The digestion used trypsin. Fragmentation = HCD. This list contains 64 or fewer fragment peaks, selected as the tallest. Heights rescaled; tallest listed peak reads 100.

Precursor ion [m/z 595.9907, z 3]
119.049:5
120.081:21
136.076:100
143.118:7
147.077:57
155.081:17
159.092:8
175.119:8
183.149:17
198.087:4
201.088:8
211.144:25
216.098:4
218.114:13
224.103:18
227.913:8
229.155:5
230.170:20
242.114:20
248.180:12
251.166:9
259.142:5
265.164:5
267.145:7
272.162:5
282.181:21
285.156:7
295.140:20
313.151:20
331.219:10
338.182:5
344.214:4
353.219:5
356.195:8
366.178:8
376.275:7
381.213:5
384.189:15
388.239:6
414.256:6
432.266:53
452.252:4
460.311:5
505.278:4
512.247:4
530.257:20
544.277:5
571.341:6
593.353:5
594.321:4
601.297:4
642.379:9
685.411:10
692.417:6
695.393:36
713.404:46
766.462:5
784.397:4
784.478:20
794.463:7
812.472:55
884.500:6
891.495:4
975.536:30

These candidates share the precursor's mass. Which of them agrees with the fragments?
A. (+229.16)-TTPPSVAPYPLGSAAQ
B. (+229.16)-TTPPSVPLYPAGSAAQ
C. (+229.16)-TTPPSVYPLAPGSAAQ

C, peptide (+229.16)-TTPPSVYPLAPGSAAQ. Matching the b and y ions to the spectrum gives 6 for A, 7 for B and 9 for C.

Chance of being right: 0.99
Fragment matches: Imm-Y (136.076), y1 (147.077), PG internal (155.081), PL-CO internal (183.149), GSA-H2O internal (198.087), y2-NH3 (201.088), PL internal (211.144), GSA internal (216.098), y2 (218.114), PGS-H2O internal (224.103), cleaved tag (230.170), PGS internal (242.114), PLA internal (282.181), APGS internal (313.151), b1 (331.219), PPSV internal (381.213), PGSAA internal (384.189), b2-H2O (414.256), b2 (432.266), y6-H2O (512.247), y6 (530.257), PPSVY internal (544.277), y7 (601.297), a5 (685.411), b5-H2O (695.393), b5 (713.404), a6 (784.478), b6-H2O (794.463), b6 (812.472), b7 (975.536)